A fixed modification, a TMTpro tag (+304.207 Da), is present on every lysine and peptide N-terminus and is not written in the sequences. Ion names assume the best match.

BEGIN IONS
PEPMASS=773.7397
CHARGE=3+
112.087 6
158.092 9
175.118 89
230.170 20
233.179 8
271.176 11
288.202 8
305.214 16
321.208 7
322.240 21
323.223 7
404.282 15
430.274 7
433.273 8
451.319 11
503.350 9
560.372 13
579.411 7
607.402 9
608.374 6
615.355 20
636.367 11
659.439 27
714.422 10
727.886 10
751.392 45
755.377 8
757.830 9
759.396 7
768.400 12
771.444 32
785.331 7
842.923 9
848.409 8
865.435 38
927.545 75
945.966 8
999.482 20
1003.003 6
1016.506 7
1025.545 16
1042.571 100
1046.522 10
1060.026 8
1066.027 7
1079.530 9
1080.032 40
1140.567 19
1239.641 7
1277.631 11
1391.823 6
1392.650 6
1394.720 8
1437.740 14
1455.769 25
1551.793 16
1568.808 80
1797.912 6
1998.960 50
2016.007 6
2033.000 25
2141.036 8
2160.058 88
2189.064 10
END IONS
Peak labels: 175.118 [y1] | 288.202 [y2] | 430.274 [y4] | 615.355 [y6] | 714.422 [y7] | 771.444 [y8] | 927.545 [y9] | 1042.571 [y10] | 727.886 [y14^2] | 1568.808 [y15] | 636.367 [b2] | 751.392 [b3] | 865.435 [b4] | 1277.631 [b8] | 1392.650 [b9] | 1016.506 [b16^2] | 158.092 [y1-NH3] | 271.176 [y2-NH3] | 1025.545 [y10-NH3] | 1140.567 [y11-NH3] | 1239.641 [y12-NH3] | 1437.740 [y14-NH3] | 1551.793 [y15-NH3] | 848.409 [b4-NH3] | 608.374 [a2] | 112.087 [immonium R-NH3] | 305.214 [cleaved tag]
Candidate: W(diox)IDNPTVDDRGVGQAAIR
Confidence in the match: 0.90
Modified residues: dioxidation on W1; Chemical formula: C93[13C]7H160N28[15N]2O33; Error: +1.4 ppm; Matched intensity: 55%; Cleavages seen: 11 of 17; Source protein: Vinculin (Vcl, Q64727); Species: Mus musculus; Measured neutral mass: 2318.197 Da

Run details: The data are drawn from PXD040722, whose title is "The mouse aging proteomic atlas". The sample was prepared from Mus musculus. Experimental condition: strain: C57BL/6J; genotype: wild type; mixed in run: ages 6, 15, 24 and 30 months. The proteins were cleaved with trypsin. The experiment used Orbitrap Fusion Lumos as its mass spectrometer.